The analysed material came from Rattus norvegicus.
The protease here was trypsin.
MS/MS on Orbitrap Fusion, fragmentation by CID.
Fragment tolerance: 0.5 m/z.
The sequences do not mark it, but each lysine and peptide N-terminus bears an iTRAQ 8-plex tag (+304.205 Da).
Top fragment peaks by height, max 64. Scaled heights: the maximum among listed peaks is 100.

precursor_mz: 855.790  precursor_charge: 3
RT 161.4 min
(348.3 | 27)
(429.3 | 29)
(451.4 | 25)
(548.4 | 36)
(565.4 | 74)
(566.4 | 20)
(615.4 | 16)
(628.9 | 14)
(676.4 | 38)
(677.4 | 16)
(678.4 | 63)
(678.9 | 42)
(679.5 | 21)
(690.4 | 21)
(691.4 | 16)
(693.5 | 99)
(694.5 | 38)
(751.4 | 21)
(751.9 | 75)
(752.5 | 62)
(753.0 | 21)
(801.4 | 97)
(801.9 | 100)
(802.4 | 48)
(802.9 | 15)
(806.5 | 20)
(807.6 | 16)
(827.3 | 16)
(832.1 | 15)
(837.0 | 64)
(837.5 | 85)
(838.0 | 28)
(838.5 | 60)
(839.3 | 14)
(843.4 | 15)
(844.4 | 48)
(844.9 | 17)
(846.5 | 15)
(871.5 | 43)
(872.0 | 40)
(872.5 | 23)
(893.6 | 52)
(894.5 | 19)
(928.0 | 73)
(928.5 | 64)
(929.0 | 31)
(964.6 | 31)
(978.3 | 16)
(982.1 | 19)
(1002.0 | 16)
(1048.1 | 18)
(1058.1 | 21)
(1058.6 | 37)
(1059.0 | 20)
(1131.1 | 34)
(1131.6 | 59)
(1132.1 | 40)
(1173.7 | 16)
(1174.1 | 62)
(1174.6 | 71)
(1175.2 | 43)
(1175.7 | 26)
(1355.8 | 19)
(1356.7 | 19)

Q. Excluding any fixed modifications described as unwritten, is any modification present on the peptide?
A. No, none.

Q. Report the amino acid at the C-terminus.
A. K, lysine.

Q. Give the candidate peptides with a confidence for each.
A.
1. FYPTEWQVFVASLQNK, 99%

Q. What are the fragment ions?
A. y3 693.5, b10²⁺ 801.4, b9²⁺ 751.9, y2 565.4, y13²⁺ or b13-H2O²⁺ 928.0, b11²⁺ 837.0, b8²⁺ 678.4, y5 893.6, b12-H2O²⁺ 871.5, y3 iso1 694.5, y6 964.6, y1 451.4, y2 iso1 566.4, y4 806.5, b8 1355.8, y5 iso1 894.5, b8 iso1 1356.7, b2 615.4

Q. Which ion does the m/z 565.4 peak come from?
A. Peak at m/z 565.4, assigned y2: the last 2 residues (NK), charge 1+.

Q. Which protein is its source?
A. Nucleolar protein 16 (Nop16, Q1RP77), residues 158 to 173.

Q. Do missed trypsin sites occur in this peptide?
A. The peptide contains none.